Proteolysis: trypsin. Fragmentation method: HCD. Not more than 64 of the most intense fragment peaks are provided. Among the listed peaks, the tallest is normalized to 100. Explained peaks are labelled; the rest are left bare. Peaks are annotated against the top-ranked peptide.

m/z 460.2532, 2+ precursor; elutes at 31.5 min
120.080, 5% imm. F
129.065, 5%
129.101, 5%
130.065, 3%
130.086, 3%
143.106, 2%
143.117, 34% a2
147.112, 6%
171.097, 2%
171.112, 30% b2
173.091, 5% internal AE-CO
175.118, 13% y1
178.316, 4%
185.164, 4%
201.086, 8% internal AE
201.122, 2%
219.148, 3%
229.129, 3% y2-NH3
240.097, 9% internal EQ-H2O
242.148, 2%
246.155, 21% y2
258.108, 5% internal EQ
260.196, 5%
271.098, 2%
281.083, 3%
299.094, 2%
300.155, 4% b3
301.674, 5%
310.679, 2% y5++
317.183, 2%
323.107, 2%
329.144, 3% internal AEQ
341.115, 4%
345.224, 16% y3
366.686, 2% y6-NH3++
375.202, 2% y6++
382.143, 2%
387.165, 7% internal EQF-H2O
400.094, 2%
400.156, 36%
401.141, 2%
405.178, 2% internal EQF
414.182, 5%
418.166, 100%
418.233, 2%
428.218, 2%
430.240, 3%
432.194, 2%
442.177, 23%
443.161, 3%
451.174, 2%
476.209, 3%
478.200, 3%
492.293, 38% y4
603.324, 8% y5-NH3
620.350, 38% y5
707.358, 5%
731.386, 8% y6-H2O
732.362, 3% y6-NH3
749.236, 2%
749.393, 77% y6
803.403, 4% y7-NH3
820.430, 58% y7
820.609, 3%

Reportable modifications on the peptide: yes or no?
No modification to report.

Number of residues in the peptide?
The peptide is 8 residues long.

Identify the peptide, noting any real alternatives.
VAEQFVAR
Probability correct: 0.99
Could also be: -

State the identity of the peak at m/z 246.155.
The peak at m/z 246.155 belongs to y2, i.e. the last 2 residues (AR), charge 1+.

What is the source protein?
RHTO0S03e04060g1_1 (RHTO0S_03e04060g, A0A061ALV1, Rhodotorula toruloides), residues 23 to 30.

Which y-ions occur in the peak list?
y1, y2, y3, y4, y5, y6 and y7.

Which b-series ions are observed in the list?
b2 and b3.